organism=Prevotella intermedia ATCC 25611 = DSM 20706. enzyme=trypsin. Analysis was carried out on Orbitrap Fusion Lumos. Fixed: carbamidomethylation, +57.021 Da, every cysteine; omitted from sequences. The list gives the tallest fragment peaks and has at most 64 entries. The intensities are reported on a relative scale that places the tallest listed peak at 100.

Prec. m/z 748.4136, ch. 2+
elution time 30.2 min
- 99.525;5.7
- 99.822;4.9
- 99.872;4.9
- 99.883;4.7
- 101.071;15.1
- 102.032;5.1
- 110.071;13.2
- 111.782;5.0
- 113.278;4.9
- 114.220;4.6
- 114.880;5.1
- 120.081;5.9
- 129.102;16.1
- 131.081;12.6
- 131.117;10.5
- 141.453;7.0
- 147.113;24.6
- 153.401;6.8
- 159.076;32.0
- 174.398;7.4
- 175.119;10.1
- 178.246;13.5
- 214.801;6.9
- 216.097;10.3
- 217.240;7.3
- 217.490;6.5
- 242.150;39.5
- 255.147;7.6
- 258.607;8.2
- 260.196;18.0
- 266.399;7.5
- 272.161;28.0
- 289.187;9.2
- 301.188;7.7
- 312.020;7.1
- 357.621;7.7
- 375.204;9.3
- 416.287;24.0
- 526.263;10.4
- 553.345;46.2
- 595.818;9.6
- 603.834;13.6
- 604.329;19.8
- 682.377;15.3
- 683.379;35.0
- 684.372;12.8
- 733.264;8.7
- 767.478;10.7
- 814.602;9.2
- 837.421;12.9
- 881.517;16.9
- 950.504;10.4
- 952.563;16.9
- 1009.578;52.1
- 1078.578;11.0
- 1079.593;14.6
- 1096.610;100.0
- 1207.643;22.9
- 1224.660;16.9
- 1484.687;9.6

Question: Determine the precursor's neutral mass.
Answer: 1494.813 Da, obtained as 2 × (m/z − 1.00728).

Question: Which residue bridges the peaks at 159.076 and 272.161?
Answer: A residue mass of 113.084, that of leucine or isoleucine (L/I), matches the observed gap of 113.085.

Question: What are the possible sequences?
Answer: SALQSGANTIHGVLK [confident]

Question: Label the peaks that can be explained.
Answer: 1096.610 = y11; 1009.578 = y10; 553.345 = y5; 242.150 = internal-LQ; 159.076 = b2; 272.161 = b3; 147.113 = y1; 416.287 = y4; 1207.643 = y12-17; 604.329 = y12-17^2; 260.196 = y2; 1224.660 = y12; 952.563 = y9; 881.517 = y8; 129.102 = y1-18; 101.071 = Q immonium; 1079.593 = y11-17; 603.834 = y12-18^2; 110.071 = H immonium; 131.081 = a2; 767.478 = y7; 526.263 = b6-18; 216.097 = internal-QS